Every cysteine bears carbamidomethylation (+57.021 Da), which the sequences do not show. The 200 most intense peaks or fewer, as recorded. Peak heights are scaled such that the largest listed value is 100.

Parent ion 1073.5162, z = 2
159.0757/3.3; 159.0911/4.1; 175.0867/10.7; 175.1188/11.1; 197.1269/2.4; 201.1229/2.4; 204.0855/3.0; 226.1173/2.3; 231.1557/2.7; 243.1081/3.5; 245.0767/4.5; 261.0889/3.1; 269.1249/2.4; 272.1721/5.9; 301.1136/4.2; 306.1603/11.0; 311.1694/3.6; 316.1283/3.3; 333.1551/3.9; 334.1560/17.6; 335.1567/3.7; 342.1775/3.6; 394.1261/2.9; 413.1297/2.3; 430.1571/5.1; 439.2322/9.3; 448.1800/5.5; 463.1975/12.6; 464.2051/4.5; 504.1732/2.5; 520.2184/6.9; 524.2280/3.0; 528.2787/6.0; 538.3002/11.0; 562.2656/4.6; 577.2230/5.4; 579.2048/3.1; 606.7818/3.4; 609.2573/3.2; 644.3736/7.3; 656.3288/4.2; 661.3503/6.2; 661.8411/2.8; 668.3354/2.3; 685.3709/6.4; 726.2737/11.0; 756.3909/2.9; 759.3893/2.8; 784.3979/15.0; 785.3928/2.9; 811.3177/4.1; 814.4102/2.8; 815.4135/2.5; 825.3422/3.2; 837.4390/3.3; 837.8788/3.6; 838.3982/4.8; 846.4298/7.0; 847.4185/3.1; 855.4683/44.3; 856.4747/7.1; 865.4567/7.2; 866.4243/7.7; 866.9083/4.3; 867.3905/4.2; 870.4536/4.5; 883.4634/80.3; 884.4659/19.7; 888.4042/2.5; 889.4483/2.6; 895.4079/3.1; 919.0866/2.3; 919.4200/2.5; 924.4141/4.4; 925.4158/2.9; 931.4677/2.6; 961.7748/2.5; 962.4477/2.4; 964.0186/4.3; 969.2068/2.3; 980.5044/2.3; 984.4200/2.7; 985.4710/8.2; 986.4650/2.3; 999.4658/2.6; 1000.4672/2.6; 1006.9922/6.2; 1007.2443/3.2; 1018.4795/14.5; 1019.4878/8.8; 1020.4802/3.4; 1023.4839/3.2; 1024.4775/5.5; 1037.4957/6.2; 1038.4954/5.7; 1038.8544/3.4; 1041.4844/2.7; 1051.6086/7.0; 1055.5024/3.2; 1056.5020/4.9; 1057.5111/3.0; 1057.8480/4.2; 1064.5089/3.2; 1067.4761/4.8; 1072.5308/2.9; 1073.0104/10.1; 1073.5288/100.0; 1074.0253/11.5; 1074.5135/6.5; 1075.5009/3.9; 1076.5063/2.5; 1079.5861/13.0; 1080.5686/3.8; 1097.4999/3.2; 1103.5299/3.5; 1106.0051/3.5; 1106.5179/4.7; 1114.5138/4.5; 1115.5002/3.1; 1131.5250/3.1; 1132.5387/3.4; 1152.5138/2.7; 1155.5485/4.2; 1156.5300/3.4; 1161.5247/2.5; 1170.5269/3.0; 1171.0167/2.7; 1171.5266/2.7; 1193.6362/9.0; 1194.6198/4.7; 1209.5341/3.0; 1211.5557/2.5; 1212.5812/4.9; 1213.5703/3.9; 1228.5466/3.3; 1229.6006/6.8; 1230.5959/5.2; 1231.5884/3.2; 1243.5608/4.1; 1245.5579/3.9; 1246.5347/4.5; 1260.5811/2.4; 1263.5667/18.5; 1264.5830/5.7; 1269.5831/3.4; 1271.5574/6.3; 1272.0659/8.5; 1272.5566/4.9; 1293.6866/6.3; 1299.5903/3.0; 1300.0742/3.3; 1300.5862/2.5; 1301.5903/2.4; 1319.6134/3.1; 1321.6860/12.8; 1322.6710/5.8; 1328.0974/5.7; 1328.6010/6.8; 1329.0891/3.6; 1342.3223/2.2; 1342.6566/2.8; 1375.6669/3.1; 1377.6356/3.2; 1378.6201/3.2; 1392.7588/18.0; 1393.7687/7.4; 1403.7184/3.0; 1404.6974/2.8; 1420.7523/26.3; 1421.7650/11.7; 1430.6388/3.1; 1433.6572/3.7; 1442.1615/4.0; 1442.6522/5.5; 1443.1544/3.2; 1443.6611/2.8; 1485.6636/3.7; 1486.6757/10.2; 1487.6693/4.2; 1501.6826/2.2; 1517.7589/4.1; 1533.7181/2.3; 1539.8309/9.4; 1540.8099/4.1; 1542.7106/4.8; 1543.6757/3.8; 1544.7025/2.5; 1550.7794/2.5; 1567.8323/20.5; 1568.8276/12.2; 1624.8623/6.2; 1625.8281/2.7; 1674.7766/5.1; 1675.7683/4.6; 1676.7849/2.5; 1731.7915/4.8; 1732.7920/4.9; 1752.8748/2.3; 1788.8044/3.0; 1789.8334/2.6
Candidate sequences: {"ERLEQQVPVNQVFGQDEM": "99%"}
PTMs: none
Share of listed intensity explained: 39%
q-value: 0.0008
Organism: Homo sapiens
Precursor neutral mass: 2145.018 Da
Cleavage: one end was not made by the enzyme
Order not fixed by the main ion series: E1-E4, D16-M18
Ion assignments: 394.1261 y3, 579.2048 y5, 726.2737 y6, 825.3422 y7, 1263.5667 y11, 528.2787 b4, 656.3288 b5, 784.3979 b6, 883.4634 b7, 980.5044 b8, 1079.5861 b9, 1193.6362 b10, 1321.6860 b11, 661.3503 b11++, 1420.7523 b12, 1567.8323 b13, 1624.8623 b14, 1752.8748 b15, 261.0889 y2-H2O, 504.1732 y4-H2O, 1245.5579 y11-H2O, 1246.5347 y11-NH3, 1000.4672 y17-NH3++, 269.1249 b2-NH3, 865.4567 b7-H2O, 866.4243 b7-NH3, 1403.7184 b12-NH3, 1550.7794 b13-NH3, 855.4683 a7, 1293.6866 a11, 1392.7588 a12, 1539.8309 a13, 1064.5089 parent-H2O++, 301.1136 int. GQD, 311.1694 int. PVN, 333.1551 int. FGQ, 342.1775 int. VNQ, 430.1571 int. GQDE, 439.2322 int. PVNQ, 448.1800 int. FGQD, 538.3002 int. PVNQV, 685.3709 int. PVNQVF, 856.4747 a7 M+1, 884.4659 b7 M+1, 1393.7687 a12 M+1, 1421.7650 b12 M+1, 1568.8276 b13 M+1

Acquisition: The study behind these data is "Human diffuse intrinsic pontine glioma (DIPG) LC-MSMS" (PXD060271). Species: Homo sapiens. Sample details: material: cells; extract: anti-Flag immunoprecipitation. The proteins underwent trypsin digestion. The instrument was Q Exactive HF, and the fragmentation method was HCD.